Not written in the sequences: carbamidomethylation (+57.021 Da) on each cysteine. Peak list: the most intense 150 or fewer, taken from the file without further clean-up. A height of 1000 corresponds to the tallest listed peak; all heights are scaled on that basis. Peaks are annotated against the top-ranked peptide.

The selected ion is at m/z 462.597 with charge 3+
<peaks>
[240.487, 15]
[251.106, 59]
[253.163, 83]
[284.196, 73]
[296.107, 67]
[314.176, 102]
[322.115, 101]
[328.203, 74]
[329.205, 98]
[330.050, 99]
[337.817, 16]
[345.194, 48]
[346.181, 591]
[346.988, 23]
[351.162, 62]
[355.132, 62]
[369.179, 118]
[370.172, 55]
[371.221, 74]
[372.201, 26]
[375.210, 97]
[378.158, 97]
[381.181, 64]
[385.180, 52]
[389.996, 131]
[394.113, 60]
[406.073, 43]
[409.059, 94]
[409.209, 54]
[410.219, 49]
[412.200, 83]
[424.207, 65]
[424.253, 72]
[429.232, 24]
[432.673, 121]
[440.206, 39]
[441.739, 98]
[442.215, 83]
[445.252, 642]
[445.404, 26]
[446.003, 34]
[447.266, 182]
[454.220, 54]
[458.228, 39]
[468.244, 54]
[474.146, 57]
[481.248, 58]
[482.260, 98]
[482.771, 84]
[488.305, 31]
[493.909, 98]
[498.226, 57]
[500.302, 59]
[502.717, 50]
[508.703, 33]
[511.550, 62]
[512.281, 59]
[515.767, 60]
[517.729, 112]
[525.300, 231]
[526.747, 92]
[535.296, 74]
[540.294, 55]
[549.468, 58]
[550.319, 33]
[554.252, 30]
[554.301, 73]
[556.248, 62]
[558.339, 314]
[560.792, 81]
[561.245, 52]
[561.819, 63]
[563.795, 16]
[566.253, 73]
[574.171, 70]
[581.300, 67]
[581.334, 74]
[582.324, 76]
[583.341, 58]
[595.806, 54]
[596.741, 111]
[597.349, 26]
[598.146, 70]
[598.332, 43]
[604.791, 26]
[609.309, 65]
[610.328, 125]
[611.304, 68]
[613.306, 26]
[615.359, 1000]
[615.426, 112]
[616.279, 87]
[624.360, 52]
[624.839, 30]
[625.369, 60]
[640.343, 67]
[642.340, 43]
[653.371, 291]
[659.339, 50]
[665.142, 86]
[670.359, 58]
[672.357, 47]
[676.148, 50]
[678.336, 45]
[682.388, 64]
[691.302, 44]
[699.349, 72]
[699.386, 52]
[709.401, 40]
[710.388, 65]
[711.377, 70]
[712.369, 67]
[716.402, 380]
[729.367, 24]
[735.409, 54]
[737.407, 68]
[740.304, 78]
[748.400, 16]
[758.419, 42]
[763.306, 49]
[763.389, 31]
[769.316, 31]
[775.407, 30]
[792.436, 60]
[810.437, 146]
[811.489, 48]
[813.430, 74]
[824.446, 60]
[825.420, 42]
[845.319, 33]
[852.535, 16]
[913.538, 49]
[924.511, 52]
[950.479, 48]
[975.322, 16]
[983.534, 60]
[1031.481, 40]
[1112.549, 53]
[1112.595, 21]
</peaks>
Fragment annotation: 346.181 y3, 445.252 y4, 558.339 y5, 615.359 y6, 716.402 y7, 284.196 b3, 598.332 y6-NH3, 699.386 y7-NH3, 811.489 y8-H2O, 983.534 y10-H2O, 424.253 b5-H2O, 810.437 b9-H2O
Candidate: VALTGDLTGIVNGR
Probability correct: 90%
Explained intensity: 30%
Bond coverage: 6 of 13
Neutral mass: 1384.769 Da
Order not shown by the fragments: V1-L3, T4-L7, N12-R14

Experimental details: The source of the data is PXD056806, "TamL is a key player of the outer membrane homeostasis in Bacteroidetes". organism=Flavobacterium johnsoniae. Sample conditions: medium: CYE medium. The enzyme used for digestion was trypsin. Run on timsTOF Pro.